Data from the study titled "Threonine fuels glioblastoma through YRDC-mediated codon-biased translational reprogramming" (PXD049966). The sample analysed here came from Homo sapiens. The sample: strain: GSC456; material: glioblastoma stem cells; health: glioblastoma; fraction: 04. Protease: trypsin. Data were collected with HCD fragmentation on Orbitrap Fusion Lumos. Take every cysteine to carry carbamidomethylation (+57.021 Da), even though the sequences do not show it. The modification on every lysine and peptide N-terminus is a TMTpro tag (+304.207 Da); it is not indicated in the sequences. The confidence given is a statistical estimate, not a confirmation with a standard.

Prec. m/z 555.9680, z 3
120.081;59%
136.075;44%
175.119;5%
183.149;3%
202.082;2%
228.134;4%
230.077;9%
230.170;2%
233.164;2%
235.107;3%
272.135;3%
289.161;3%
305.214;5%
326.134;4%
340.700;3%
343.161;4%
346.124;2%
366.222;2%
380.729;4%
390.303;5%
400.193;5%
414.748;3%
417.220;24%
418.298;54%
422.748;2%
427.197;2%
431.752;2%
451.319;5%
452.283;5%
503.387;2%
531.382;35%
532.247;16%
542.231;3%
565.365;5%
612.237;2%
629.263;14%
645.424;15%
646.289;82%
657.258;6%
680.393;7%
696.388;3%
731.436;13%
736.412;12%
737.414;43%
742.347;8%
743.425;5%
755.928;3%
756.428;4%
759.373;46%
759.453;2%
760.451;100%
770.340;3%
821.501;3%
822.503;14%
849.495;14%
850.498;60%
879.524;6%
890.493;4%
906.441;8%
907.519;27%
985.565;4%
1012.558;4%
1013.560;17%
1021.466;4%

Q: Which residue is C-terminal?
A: The residue is arginine (R).

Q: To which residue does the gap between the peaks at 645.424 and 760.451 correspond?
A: Gap: 115.027 | Match: aspartate (D) | Residue mass: 115.027

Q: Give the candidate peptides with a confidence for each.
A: LLNDFLNDQNR
Chance of being right: 99%

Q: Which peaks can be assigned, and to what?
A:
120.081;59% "imm F"
136.075;44% "unassigned"
175.119;5% "y1"
183.149;3% "unassigned"
202.082;2% "internal ND-28"
228.134;4% "internal LN"
230.077;9% "internal ND"
230.170;2% "unassigned"
233.164;2% "unassigned"
235.107;3% "unassigned"
272.135;3% "y2-17"
289.161;3% "y2"
305.214;5% "intact tag"
326.134;4% "unassigned"
340.700;3% "unassigned"
343.161;4% "internal LND"
346.124;2% "unassigned"
366.222;2% "unassigned"
380.729;4% "unassigned"
390.303;5% "a1"
400.193;5% "y3-17"
414.748;3% "unassigned"
417.220;24% "y3"
418.298;54% "b1"
422.748;2% "unassigned"
427.197;2% "unassigned"
431.752;2% "unassigned"
451.319;5% "unassigned"
452.283;5% "unassigned"
503.387;2% "a2"
531.382;35% "b2"
532.247;16% "y4"
542.231;3% "unassigned"
565.365;5% "unassigned"
612.237;2% "unassigned"
629.263;14% "y5-17"
645.424;15% "b3"
646.289;82% "y5"
657.258;6% "unassigned"
680.393;7% "unassigned"
696.388;3% "unassigned"
731.436;13% "unassigned"
736.412;12% "unassigned"
737.414;43% "unassigned"
742.347;8% "y6-17"
743.425;5% "b4-17"
755.928;3% "unassigned"
756.428;4% "unassigned"
759.373;46% "y6"
759.453;2% "unassigned"
760.451;100% "b4"
770.340;3% "unassigned"
821.501;3% "unassigned"
822.503;14% "unassigned"
849.495;14% "unassigned"
850.498;60% "unassigned"
879.524;6% "a5"
890.493;4% "b5-17"
906.441;8% "y7"
907.519;27% "b5"
985.565;4% "unassigned"
1012.558;4% "unassigned"
1013.560;17% "unassigned"
1021.466;4% "y8"